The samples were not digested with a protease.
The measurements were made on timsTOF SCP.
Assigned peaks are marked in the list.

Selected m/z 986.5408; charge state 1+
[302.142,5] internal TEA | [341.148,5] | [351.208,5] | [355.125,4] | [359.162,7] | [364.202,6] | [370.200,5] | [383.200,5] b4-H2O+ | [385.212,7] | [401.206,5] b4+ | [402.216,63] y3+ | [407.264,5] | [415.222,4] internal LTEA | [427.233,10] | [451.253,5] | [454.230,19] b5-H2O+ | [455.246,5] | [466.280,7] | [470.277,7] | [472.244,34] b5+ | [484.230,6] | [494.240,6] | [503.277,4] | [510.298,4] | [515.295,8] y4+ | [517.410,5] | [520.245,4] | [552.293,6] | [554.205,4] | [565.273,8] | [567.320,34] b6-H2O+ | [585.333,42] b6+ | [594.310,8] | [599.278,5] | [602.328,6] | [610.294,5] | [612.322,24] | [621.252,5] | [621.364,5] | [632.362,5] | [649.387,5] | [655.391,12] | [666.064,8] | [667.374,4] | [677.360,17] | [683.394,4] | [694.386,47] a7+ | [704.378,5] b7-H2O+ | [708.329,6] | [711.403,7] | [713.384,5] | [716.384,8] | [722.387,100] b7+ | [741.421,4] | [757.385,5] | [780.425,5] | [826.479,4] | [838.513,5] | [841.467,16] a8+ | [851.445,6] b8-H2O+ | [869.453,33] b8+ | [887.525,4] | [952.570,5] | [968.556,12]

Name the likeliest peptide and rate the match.
GLTEALHFV (0.99)

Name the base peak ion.
m/z: 722.387 | Ion: b7+ | Description: the first 7 residues (GLTEALH), charge 1+

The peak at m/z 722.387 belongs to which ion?
That's b7+ at m/z 722.387, in other words the first 7 residues (GLTEALH), charge 1+.

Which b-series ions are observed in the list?
b4, b5, b6, b7 and b8.